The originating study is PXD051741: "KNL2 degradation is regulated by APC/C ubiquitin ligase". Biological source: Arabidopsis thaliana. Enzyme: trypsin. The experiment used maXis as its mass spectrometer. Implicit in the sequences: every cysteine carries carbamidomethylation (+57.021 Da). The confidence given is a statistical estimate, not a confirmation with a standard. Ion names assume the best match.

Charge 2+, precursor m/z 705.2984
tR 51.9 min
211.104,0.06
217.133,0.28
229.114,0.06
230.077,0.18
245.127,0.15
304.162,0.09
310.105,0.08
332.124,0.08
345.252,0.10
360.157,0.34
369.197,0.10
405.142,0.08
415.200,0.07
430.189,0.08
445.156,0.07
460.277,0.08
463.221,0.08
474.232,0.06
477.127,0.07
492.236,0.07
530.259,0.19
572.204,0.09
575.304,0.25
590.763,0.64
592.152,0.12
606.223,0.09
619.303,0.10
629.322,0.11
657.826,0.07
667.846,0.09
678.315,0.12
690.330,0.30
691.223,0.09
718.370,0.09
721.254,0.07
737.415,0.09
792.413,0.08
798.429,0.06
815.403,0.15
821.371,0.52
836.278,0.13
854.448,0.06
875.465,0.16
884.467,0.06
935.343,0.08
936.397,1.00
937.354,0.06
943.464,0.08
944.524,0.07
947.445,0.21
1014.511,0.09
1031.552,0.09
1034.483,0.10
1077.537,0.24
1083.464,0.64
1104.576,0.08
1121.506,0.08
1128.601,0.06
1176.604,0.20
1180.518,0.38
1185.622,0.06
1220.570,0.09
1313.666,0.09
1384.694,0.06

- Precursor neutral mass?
  First m/z − 1.00728, then × 2: 1408.582 Da.

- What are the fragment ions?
  345.252 -> y3, 460.277 -> y4, 575.304 -> y5, 690.330 -> y6, 821.371 -> y7, 936.397 -> y8, 1083.464 -> y9, 1180.518 -> y10, 590.763 -> y10 2+, 230.077 -> b2, 310.105 -> b3-NH3, 572.204 -> b5-NH3, 217.133 -> int(PF-CO), 245.127 -> int(PF), 360.157 -> int(PFD), 445.156 -> int(DDDV), 477.127 -> int(DMDD), 606.223 -> int(PFDMD), 721.254 -> int(PFDMDD)

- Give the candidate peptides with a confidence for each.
  #1 DNPFDMDDDVVK (confidence 99%)
Probable co-eluting peptide: SVVSSPFMYSFR (2+, m/z 703.84): 947.445 -> y7, 1034.483 -> y8, 1121.506 -> y9, 1220.570 -> y10